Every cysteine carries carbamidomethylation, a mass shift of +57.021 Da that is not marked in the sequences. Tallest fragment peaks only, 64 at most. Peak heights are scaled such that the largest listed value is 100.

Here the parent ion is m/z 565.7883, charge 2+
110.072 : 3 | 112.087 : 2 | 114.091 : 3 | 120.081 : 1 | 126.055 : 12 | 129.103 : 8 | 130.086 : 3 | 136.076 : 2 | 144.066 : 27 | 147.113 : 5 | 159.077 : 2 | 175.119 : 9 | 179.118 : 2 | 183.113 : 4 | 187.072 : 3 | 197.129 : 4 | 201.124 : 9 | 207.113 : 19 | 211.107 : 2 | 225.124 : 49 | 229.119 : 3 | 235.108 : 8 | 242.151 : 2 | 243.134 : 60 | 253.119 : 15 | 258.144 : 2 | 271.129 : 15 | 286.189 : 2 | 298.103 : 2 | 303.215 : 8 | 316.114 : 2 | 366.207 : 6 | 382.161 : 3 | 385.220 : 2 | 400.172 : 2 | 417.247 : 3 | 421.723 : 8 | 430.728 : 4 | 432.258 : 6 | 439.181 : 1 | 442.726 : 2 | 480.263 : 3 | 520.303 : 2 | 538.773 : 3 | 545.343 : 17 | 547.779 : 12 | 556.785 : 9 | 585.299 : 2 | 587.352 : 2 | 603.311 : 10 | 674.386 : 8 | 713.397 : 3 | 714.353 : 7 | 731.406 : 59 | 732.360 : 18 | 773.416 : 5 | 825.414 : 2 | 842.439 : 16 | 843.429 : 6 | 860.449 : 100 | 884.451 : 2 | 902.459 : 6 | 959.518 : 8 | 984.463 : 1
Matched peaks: y1 +K (147.113) | y2 +R (303.215) | y3 +E (432.258) | y4 +L (545.343) | y5 +E (674.386) | y6 +G (731.406) | y6^2+ (366.207) | y7 +E (860.449) | y7^2+ (430.728) | y8 +V (959.518) | y8^2+ (480.263) | b2 +(ac)-EV (271.129) | b3 +E (400.172) | b8 (984.463) | y1-H2O (129.103) | y1-NH3 (130.086) | y2-NH3 (286.189) | y6-H2O (713.397) | y7-H2O (842.439) | y7-NH3 (843.429) | y7-H2O^2+ (421.723) | b2-H2O (253.119) | b3-H2O (382.161) | b4-H2O (439.181) | a1 (144.066) | a2 (243.134) | precursor-H2O^2+ (556.785) | internal EG-CO (159.077) | internal EG (187.072) | internal VE-CO (201.124) | internal VE-H2O (211.107) | internal VE (229.119) | internal EGE-H2O (298.103) | internal EGE (316.114) | imm. R-NH3 (112.087)
Top candidate: (ac)-EVEGELERK
P(correct): 70%
Neutral mass: 1129.562 Da

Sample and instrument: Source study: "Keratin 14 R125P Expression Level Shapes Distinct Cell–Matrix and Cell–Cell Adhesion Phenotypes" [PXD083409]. Species of origin: Homo sapiens. The sample: material: integrin adhesion complexes from keratinocytes; time: 72 h culture; extract: DTBP-crosslinked integrin adhesion complex isolation, in-gel trypsin digestion. The protease here was trypsin. Mass spectrometer: Q Exactive HF.